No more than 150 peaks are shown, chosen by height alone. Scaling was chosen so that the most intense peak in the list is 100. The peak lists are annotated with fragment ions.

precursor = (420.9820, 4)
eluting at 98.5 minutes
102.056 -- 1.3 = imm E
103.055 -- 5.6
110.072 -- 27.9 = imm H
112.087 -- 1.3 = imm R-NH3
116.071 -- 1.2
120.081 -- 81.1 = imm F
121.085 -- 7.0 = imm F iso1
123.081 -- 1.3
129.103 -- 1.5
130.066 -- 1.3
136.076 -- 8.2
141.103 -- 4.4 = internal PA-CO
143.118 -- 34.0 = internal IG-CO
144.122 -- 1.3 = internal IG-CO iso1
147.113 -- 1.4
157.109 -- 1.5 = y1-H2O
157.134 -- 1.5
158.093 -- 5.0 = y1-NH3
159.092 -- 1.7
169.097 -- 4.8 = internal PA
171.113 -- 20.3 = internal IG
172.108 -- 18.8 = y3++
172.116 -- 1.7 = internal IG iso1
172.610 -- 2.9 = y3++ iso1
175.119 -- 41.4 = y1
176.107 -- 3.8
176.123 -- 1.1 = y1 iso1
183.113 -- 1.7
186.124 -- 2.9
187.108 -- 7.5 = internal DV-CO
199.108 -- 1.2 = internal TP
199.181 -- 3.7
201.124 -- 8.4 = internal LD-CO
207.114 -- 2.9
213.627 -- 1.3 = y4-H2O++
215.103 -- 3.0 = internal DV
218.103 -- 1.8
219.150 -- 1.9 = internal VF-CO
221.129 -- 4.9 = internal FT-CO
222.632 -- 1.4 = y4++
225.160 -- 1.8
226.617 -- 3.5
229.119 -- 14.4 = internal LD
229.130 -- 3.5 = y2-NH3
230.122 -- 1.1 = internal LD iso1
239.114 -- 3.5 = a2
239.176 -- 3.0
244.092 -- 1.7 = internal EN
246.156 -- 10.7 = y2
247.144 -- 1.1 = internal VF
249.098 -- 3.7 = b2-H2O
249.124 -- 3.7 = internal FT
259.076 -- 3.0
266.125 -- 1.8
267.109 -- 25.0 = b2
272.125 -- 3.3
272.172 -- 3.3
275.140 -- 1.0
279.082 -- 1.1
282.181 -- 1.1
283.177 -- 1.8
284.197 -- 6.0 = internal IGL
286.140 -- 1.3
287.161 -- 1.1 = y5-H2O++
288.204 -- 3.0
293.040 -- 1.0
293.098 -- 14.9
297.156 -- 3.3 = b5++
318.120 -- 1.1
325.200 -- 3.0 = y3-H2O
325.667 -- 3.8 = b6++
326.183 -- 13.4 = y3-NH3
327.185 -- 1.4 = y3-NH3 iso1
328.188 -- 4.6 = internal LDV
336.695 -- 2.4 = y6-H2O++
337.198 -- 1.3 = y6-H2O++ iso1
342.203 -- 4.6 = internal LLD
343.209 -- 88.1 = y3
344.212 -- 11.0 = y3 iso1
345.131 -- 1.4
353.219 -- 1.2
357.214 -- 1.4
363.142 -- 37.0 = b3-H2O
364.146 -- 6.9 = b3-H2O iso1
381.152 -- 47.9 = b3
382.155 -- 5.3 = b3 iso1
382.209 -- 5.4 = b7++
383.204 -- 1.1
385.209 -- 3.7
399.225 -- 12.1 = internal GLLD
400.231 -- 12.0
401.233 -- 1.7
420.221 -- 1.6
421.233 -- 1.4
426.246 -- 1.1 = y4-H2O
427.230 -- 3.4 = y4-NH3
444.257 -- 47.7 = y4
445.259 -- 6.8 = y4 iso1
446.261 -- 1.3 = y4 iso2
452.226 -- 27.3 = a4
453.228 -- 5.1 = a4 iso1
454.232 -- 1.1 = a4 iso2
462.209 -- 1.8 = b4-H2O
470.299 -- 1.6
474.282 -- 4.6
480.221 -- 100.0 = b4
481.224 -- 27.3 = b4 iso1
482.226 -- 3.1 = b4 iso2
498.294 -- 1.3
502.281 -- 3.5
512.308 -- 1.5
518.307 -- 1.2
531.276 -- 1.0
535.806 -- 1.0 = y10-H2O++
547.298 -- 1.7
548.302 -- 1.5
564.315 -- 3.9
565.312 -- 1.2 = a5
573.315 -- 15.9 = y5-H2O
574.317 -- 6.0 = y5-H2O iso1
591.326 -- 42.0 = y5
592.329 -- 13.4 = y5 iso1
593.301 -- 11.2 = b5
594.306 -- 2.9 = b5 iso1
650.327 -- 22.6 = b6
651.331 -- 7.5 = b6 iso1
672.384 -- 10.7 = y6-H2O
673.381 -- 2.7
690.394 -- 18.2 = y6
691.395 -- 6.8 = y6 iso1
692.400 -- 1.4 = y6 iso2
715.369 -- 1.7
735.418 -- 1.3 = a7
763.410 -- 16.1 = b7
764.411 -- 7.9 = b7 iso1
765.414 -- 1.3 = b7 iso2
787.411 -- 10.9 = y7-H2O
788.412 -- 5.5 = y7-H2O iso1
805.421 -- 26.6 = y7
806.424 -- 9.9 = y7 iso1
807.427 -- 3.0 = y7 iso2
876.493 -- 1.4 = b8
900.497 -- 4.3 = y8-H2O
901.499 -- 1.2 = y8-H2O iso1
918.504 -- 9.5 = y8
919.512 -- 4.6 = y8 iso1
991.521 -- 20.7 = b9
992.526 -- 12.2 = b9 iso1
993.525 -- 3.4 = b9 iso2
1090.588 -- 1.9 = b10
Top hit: HENVIGLLDVFTPAR - very strong
PTMs: none
Calculated mass: 1679.8995 Da
Bond coverage: 13 of 14
Protein: Mitogen-activated protein kinase 14 (MAPK14, Q16539)
Order taken from the database: H1-E2

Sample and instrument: Sample from Homo sapiens. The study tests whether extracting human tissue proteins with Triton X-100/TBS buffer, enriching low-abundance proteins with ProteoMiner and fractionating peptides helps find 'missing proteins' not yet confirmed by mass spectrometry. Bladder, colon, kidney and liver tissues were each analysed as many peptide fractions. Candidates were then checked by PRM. Recorded for this sample: material: bladder tissue; method: LC-MS/MS, Q Exactive HF. Proteins were digested with trypsin. The peptide ions were fragmented by HCD.